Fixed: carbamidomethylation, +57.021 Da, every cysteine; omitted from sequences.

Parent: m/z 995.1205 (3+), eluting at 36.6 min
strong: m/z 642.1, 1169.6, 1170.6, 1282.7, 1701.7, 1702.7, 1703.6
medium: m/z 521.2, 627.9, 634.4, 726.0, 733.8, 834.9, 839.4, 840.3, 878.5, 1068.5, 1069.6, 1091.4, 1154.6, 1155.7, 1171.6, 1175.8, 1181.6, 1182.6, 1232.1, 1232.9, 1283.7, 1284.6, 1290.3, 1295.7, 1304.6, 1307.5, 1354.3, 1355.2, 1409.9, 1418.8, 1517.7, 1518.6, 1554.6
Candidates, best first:
#1 IKDEYIDEYIPSPLSEDNDIIDEEE (probable, 90%)
Precursor mass error: +0.1 ppm | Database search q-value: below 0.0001 | Source protein: V-type ATP synthase beta chain (atpB, A0AAC9QWZ0)
Identified fragments: 521.2 is y4, 634.4 is y5, 642.1 is b10++, 733.8 is b12++, 839.4 is b14++, 1091.4 is y9, 1169.6 is b9, 1170.6 is b9 M+1, 1175.8 is b20++, 1232.1 is b21++, 1282.7 is b10, 1283.7 is b10 M+1, 1307.5 is y11, 1354.3 is b23++, 1409.9 is b24-H2O++, 1418.8 is b24++, 1517.7 is y13, 1701.7 is y15, 1702.7 is y15 M+1

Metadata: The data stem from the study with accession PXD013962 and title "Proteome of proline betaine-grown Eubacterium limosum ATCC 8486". Sampled organism(s): Eubacterium limosum. Digestion was done with trypsin. For these measurements the instrument was Orbitrap Fusion. Fragment masses are of low resolution, good to about 0.5 m/z.